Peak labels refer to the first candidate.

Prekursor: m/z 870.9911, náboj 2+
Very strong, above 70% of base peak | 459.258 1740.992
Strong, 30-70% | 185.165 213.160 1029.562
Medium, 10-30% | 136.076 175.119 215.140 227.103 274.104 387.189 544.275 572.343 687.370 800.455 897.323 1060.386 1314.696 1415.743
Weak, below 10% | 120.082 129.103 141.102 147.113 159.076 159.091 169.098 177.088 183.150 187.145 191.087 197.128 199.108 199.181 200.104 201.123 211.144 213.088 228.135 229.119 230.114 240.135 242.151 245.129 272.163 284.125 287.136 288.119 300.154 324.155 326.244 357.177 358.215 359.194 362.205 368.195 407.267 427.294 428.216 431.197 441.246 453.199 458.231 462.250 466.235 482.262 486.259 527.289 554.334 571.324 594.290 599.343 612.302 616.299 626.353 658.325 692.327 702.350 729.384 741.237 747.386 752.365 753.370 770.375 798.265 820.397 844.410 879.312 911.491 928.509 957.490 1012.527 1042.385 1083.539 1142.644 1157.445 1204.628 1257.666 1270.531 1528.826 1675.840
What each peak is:
129.103 → y1-H2O+
147.113 → y1+
159.076 → int TG
183.150 → int LP-CO
185.165 → a2+
187.145 → int IT-CO
197.128 → int IT-H2O
201.123 → int DI-CO
211.144 → int LP
213.160 → b2+
215.140 → int IT
229.119 → int DI
230.114 → int TQ
242.151 → int QI
272.163 → int ITG
274.104 → int TGD
326.244 → b3+
357.177 → int QID
362.205 → y4+
387.189 → int ITGD
427.294 → b4+
441.246 → y5-H2O+
459.258 → y5+
554.334 → y6-H2O+
572.343 → y6+
599.343 → b6+
687.370 → y7+
800.455 → y8+
911.491 → y9-NH3+
928.509 → y9+
1012.527 → y10-NH3+
1029.562 → y10+
1142.644 → y11+
1257.666 → y12+
1314.696 → y13+
1415.743 → y14+
1528.826 → y15+
1740.992 → precursor+
Proposed peptide: IVITGDITQIDLPGGTK (prob. 99%)
Modifications: none; Formula: C77H133N19O26; Precursor error: +0.4 ppm; Bonds covered: 13 of 16; Taxon: Streptomyces rimosus; Observed mass: 1739.968 Da

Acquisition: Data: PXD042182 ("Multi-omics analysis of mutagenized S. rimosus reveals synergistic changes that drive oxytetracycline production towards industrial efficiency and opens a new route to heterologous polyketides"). Organism(s): Streptomyces rimosus subsp. rimosus. The sample: material: cells. Proteolysis: trypsin. The mass spectrometer was Q Exactive HF. Where isotope peaks gave a fragment's charge, it was converted to its singly charged m/z.